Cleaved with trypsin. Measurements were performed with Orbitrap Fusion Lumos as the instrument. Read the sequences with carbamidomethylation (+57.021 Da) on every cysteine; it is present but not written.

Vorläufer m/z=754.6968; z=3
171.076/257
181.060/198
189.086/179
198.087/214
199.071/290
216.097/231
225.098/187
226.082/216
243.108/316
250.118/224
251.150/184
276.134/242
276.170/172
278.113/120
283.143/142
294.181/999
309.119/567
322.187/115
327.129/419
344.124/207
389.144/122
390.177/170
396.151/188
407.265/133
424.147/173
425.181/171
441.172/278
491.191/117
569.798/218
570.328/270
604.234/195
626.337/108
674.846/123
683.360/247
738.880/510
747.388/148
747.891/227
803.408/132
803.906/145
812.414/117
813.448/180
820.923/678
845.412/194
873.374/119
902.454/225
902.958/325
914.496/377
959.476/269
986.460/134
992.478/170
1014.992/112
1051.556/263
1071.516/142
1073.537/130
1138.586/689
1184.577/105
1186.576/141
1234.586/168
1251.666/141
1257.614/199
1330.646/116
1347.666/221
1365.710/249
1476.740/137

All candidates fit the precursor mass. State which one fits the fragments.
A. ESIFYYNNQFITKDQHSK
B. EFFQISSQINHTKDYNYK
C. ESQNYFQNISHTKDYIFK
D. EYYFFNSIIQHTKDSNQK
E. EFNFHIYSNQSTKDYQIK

C = ESQNYFQNISHTKDYIFK. Number of matched b and y ions: 1 for A, 0 for B, 16 for C, 0 for D and 0 for E.

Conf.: 99%
Identified fragments: 189.09 is a2; 198.09 is internal SQ-H2O; 199.07 is b2-H2O; 216.10 is internal SQ; 225.10 is internal SH; 243.11 is internal QN; 250.12 is internal NY-CO; 276.13 is internal FQ; 276.17 is y2-H2O; 278.11 is internal NY; 294.18 is y2; 327.13 is b3-H2O; 390.18 is internal FQN; 407.27 is y3; 425.18 is internal NYF; 441.17 is b4-H2O; 569.80 is y9^2+; 570.33 is y4; 604.23 is b5-H2O; 626.34 is y10^2+; 674.85 is y11-NH3^2+; 683.36 is y11^2+; 738.88 is y12-NH3^2+; 747.39 is y12^2+; 747.89 is y12^2+ isotope; 812.41 is y13-NH3^2+; 813.45 is y6; 820.92 is y13^2+; 902.45 is y14^2+; 902.96 is y14^2+ isotope; 914.50 is y7; 959.48 is y15^2+; 1014.99 is y16-NH3^2+; 1051.56 is y8; 1138.59 is y9; 1251.67 is y10; 1365.71 is y11; 1476.74 is y12-NH3